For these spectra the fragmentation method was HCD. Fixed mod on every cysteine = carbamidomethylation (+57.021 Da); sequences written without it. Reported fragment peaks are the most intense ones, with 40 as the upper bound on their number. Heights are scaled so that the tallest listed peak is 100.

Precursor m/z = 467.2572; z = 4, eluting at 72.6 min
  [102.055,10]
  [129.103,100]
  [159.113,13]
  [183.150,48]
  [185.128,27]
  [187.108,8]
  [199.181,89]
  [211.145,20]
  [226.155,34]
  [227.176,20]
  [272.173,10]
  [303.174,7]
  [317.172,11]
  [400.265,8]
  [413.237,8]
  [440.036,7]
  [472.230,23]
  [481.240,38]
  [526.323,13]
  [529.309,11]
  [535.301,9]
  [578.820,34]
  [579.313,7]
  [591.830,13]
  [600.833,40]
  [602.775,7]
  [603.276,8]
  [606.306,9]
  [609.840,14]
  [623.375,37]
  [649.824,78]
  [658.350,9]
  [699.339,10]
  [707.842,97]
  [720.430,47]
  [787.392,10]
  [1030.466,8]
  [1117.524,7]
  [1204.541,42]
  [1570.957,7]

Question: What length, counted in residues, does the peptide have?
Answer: The peptide has 17 residues.

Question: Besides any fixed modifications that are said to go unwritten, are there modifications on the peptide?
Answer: None to report.

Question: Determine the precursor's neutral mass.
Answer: Subtract 1.00728 from the m/z and multiply the result by 4: 1865.000 Da.

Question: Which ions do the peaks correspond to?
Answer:
272.173 → y(2) +PR
400.265 → y(3) +K
529.309 → y(4) +E
658.350 → y(5) +E
787.392 → y(6) +E
1030.466 → y(9) +GGE
1204.541 → y(11) +SS
602.775 → y(11)²⁺
707.842 → y(13)²⁺ +PL
472.230 → y(13)³⁺
227.176 → b(2) +LL
199.181 → a(2)
102.055 → Imm-E
603.276 → y(11)²⁺ iso1

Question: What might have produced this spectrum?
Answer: LLPKPLSSGGEEEEKPR
Conf.: firm

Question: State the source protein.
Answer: Cell cycle and apoptosis regulator protein 2 (CCAR2, Q8N163), residues 620 to 636.

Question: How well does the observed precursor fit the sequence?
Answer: theoretical_mz=467.2546; error=+5.5 ppm.